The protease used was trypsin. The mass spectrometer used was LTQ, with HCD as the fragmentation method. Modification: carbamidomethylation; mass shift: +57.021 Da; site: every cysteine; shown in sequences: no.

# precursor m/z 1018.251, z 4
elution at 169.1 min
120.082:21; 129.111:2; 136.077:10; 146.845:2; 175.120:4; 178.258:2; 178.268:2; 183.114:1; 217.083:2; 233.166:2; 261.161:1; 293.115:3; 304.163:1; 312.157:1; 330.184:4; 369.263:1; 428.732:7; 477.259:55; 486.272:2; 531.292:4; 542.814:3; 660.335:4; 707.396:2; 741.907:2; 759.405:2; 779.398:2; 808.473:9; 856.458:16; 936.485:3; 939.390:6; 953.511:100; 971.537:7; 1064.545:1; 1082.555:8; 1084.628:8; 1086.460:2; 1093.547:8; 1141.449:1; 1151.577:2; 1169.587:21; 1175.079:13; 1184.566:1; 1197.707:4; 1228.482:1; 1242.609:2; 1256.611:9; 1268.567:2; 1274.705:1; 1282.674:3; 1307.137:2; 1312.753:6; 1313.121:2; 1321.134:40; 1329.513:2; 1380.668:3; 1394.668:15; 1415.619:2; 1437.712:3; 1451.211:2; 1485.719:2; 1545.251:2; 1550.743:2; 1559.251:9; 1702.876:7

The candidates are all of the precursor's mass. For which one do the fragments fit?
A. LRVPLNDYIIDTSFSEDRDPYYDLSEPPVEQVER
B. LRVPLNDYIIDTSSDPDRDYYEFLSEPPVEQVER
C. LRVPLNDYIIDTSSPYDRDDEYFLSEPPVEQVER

Choose B, LRVPLNDYIIDTSSDPDRDYYEFLSEPPVEQVER. Matched b and y ions stand at 23 for A, 29 for B and 25 for C.

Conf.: 99%
Fragment assignments: 120.082 = imm F | 136.077 = imm Y | 175.120 = y1 | 217.083 = internal-DT | 233.166 = internal-FL-CO | 261.161 = internal-FL | 293.115 = internal-YE | 304.163 = y2 | 369.263 = b3 | 428.732 = y7++ | 477.259 = y8++ | 486.272 = b8++ | 531.292 = y4 | 542.814 = b9++ | 660.335 = y5 | 707.396 = b12++ | 741.907 = b13-H2O++ | 759.405 = y6 | 808.473 = b7 | 856.458 = y7 | 936.485 = y8-NH3 | 953.511 = y8 | 971.537 = b8 | 1064.545 = y9-H2O | 1082.555 = y9 | 1084.628 = b9 | 1093.547 = b19++ | 1151.577 = y10-H2O | 1169.587 = y10 | 1175.079 = b20++ | 1184.566 = y19++ | 1197.707 = b10 | 1256.611 = b21++ | 1282.674 = y11 | 1321.134 = b22++ | 1394.668 = b23++ | 1451.211 = b24++ | 1485.719 = b25-H2O++ | 1550.743 = b26-NH3++ | 1559.251 = b26++ | 1702.876 = b15